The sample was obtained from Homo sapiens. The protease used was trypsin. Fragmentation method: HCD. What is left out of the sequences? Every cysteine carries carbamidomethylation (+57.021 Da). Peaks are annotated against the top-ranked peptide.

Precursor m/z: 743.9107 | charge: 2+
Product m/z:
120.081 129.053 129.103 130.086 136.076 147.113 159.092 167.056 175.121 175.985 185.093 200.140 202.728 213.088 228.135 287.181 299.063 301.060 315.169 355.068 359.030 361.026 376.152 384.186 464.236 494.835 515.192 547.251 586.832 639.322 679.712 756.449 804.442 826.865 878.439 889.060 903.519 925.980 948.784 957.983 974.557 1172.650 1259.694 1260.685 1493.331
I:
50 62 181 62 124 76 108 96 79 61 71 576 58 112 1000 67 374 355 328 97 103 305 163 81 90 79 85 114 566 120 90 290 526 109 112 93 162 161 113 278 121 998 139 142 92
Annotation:
147.113: y1+
464.236: y4+
804.442: y7+
903.519: y8+
974.557: y9+
1172.650: y11+
586.832: y11++
1259.694: y12+
228.135: b2+
315.169: b3+
129.103: y1-H2O+
130.086: y1-NH3+
200.140: a2+
185.093: internal SP
First choice: NLSPTAVINITSEK (firm)
Mods: none | Share of listed intensity explained: 54% | Bond coverage: 7 of 13 | Species: Homo sapiens | Measured neutral mass: 1485.807 Da